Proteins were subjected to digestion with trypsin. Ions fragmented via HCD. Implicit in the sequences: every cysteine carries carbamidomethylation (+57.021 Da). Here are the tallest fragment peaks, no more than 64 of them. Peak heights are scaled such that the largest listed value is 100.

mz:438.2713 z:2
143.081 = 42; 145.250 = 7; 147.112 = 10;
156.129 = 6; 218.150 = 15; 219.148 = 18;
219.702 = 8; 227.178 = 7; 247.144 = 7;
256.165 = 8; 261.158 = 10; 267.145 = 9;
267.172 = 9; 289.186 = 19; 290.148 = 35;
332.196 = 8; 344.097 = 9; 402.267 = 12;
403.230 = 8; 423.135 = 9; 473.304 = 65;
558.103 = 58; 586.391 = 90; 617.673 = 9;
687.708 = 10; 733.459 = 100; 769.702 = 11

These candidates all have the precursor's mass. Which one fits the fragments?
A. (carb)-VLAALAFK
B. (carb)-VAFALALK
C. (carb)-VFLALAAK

C fits best. Per candidate, the matched b and y ions number 4 for A, 3 for B and 10 for C.

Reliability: secure
Fragment annotation: b1 143.081, y1 147.112, y2 218.150, internal ALA 256.165, internal FL 261.158, y3 289.186, b2 290.148, internal FLA 332.196, y4 402.267, b3 403.230, y5 473.304, y6 586.391, y7 733.459